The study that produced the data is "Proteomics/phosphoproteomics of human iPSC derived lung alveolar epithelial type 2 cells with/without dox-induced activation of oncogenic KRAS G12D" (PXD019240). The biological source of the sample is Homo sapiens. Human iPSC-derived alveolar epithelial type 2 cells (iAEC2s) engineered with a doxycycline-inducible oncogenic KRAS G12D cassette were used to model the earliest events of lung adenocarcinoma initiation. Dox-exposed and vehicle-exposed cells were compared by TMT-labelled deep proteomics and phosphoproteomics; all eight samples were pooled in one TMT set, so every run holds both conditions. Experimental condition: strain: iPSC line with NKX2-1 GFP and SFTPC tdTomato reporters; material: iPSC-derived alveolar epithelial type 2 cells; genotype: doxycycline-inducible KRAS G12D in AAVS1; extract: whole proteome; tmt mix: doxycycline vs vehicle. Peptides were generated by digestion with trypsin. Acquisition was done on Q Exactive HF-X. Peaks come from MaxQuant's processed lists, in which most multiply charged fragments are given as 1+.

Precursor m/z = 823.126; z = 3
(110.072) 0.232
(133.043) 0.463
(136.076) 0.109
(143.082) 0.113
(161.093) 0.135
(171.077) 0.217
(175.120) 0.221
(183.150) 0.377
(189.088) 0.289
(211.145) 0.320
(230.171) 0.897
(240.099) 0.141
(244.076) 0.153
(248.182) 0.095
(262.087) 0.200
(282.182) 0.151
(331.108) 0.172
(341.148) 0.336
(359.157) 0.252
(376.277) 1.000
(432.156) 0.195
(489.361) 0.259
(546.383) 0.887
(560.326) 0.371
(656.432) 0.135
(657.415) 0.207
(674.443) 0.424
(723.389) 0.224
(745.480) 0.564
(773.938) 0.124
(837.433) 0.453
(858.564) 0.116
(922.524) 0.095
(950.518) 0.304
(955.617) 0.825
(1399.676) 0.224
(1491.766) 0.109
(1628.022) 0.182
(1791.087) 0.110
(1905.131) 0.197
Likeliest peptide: STC(cam)TINYSK(tmt)DLPLAQGIK(tmt) (confidence 0.99)
Molecular formula: C103[13C]8H185N25[15N]2O33S
Theoretical neutral mass: 2466.3558 Da
Bond coverage: 12 of 17
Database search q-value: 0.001
Taxon: Homo sapiens
Neutral mass: 2466.356 Da
Residues the ladder does not order: S1-T2, C3-I5, S8-D10
Peak assignments: immonium C(cam) 133.043; immonium Y 136.076; a2 161.093; b2-H2O 171.077; internal-LP-CO 183.150; b2 189.088; internal-LP 211.145; cleaved tag 230.171; internal-TC(cam)-H2O 244.076; internal-TC(cam) 262.087; internal-PLA 282.182; b3-H2O 331.108; y1 376.277; b4-H2O 432.156; y2 489.361; y3 546.383; internal-SK(tmt)D 560.326; y4-H2O 656.432; y4-NH3 657.415; y4 674.443; internal-YSK(tmt)D 723.389; y5 745.480; y6 858.564; y7 955.617; b10 1399.676; y11 1628.022; y12 1791.087; y13 1905.131